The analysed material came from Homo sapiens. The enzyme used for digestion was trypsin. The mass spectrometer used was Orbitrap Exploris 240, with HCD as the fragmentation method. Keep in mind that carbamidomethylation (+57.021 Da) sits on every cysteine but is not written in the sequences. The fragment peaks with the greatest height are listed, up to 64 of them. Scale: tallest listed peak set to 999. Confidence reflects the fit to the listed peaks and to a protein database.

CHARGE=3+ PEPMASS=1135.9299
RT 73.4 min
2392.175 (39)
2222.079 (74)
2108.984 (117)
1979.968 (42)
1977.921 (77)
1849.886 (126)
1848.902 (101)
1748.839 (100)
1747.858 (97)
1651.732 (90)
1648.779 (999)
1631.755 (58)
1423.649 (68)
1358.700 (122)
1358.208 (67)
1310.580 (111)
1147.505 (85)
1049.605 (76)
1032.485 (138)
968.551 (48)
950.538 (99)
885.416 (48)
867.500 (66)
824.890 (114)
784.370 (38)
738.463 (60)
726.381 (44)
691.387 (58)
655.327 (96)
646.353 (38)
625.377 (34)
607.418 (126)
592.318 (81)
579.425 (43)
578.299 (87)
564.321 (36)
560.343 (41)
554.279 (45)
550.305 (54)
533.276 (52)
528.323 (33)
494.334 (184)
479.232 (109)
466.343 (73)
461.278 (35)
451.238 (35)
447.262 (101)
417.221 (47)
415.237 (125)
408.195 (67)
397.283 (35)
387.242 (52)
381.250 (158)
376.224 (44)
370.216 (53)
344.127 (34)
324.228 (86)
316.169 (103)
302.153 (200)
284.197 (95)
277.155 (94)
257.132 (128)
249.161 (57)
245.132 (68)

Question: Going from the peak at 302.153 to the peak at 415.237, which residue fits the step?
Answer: A difference of 113.084 is observed; it matches leucine or isoleucine (L/I), residue mass 113.084.

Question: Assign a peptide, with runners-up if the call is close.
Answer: VAMLYLPLIGIIMETVPQLYDFTETHNQR [very high, 99%]

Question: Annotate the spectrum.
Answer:
int. ML 245.132
int. LY-CO 249.161
int. LY 277.155
int. LIG 284.197
b3 302.153
int. AML 316.169
int. LPL 324.228
int. PLIG 381.250
a4 387.242
int. LIGI 397.283
int. MLY 408.195
b4 415.237
y3 417.221
int. AMLY 479.232
int. PLIGI 494.334
a5 550.305
y4 554.279
b5 578.299
int. PLIGII 607.418
y5 655.327
b6 691.387
y6 784.370
y13++ 824.890
y7 885.416
y8 1032.485
y9 1147.505
y10 1310.580
y23++ 1358.208
y23++ isotope 1358.700
y11 1423.649
y13-NH3 1631.755
y13 1648.779
y14 1747.858
y15 1848.902
y16 1977.921
y17 2108.984
y18 2222.079
y20 2392.175